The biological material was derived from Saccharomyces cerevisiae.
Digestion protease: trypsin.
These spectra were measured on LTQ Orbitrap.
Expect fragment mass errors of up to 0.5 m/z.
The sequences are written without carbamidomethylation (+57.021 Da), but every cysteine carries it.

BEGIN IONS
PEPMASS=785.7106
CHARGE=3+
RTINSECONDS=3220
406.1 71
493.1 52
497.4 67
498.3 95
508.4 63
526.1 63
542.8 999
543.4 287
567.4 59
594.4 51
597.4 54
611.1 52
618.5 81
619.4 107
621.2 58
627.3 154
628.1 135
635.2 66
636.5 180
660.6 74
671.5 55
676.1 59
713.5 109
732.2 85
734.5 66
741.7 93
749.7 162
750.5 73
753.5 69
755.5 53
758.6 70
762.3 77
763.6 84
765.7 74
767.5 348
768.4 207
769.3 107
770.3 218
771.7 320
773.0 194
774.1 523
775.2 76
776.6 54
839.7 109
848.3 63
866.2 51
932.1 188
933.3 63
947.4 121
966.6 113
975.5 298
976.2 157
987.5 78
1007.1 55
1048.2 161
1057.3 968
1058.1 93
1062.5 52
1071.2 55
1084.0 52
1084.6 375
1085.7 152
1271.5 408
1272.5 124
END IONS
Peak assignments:
987.5	y9
1084.6	y10
542.8	y10²⁺
932.1	y17²⁺
975.5	y18²⁺
1057.3	y19²⁺
406.1	b3
493.1	b4
1271.5	b11
636.5	b11²⁺
966.6	y18-H2O²⁺
1048.2	y19-H2O²⁺
627.3	b11-H2O²⁺
774.1	y14-H2O²⁺ or b7-NH3
1085.7	y10 13C
1272.5	b11 13C
Putative peptide: NQYSPNSHNQTPPMVTIQNGK
Assignment confidence: 90%
Error: +1.1 ppm | Explained intensity: 50% | Backbone bonds with an ion: 5 of 20 | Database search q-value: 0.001 | Source protein: Cell division control protein 7 (CDC7, P06243) | Position in protein: 229-249 | Protein's organism: Saccharomyces cerevisiae | Neutral mass: 2354.110 Da